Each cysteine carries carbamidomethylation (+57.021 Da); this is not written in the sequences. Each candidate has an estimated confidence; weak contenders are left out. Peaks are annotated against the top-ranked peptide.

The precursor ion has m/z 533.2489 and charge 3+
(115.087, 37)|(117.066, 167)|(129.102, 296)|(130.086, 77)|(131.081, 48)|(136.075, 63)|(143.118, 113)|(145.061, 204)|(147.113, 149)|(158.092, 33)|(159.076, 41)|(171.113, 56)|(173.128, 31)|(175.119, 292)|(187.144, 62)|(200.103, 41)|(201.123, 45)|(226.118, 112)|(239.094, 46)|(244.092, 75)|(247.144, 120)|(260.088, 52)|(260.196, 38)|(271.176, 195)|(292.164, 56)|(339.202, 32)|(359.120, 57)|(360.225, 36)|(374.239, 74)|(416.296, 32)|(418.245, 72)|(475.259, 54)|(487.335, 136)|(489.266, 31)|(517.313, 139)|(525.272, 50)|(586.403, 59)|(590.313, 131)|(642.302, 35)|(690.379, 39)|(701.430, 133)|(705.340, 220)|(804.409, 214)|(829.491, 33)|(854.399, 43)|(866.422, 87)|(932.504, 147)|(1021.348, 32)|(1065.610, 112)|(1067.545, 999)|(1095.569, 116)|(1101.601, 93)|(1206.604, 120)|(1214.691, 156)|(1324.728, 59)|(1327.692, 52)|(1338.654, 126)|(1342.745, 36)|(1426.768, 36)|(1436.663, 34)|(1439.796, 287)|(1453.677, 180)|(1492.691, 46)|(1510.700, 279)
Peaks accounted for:
  147.113 y1 +K
  260.196 y2 +I
  374.239 y3 +N
  489.266 y4 +D
  590.313 y5 +T
  705.340 y6 +D
  804.409 y7 +V
  932.504 y8 +K
  1095.569 y9 +Y
  1338.654 y11 +DQ
  1453.677 y12 +D
  1510.700 y13 +G
  145.061 b2 +SG
  260.088 b3 +D
  129.102 y1-H2O
  130.086 y1-NH3
  1206.604 y10-NH3
  1436.663 y12-NH3
  1492.691 y13-H2O
  117.066 a2
  359.120 internal-DDQ
  136.075 immonium Y
Match: SGDDQYKVDTDNIK 99%
Modifications: none
Monoisotopic mass: 1596.7267 Da
Bonds covered: 12 of 13
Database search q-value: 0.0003
Source protein: Archaeal thermosome (ths4, A0A060HLU1)
Position in protein: 188-201
Measured neutral mass: 1596.725 Da
Residues the ladder does not order: D4-Q5

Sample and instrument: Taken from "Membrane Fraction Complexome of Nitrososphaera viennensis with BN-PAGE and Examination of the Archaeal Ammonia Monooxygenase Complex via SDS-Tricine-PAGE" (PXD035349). The sample was sourced from Nitrososphaera viennensis EN76. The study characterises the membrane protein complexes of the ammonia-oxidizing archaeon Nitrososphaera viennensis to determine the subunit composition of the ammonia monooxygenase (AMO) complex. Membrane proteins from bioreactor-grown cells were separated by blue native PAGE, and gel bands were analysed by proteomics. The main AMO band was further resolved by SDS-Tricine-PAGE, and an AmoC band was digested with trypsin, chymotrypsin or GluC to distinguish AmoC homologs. Conditions of this sample: strain: EN76; material: membrane fraction; medium: freshwater medium with ammonium chloride and pyruvate; setting: continuous bioreactor culture; extract: n-dodecyl-beta-D-maltoside solubilised membrane proteins, gel bands. Protein cleavage by trypsin. Instrument of acquisition: Q Exactive HF. Charge deconvolution was applied to those fragments whose charge was readable.